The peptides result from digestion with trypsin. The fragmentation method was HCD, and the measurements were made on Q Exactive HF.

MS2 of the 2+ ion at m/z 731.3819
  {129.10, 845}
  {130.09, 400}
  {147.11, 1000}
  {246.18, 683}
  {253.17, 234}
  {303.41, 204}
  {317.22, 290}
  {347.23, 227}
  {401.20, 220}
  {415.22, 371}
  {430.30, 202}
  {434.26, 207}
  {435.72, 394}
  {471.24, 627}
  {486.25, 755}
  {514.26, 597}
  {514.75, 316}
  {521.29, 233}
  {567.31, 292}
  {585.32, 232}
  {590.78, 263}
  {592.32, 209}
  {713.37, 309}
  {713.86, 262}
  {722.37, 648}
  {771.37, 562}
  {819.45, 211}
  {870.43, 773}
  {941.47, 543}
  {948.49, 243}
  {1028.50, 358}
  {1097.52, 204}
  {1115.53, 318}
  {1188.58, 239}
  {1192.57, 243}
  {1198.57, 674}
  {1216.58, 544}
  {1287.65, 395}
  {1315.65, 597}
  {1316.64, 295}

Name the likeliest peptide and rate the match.
1) IREDEGAVASSTVK (0.99)

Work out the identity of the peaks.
{"147.11": "y1", "246.18": "y2", "347.23": "y3", "434.26": "y4", "521.29": "y5", "819.45": "y9", "1192.57": "y12", "514.26": "b4", "771.37": "b7", "870.43": "b8", "435.72": "b8++", "941.47": "b9", "471.24": "b9++", "1028.50": "b10", "514.75": "b10++", "1115.53": "b11", "1216.58": "b12", "1315.65": "b13", "129.10": "y1-H2O", "130.09": "y1-NH3", "253.17": "b2-NH3", "1097.52": "b11-H2O", "1198.57": "b12-H2O", "1188.58": "a12", "1287.65": "a13", "722.37": "prec-H2O++"}

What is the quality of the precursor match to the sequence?
Theoretical m/z = 731.3808, thus error = +1.5 ppm.

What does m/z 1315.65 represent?
What appears at m/z 1315.65 is b13, namely the first 13 residues (IREDEGAVASSTV), charge 1+.

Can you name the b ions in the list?
b4, b7, b8, b9, b10, b11, b12 and b13.

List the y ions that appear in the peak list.
y1, y2, y3, y4, y5, y9 and y12.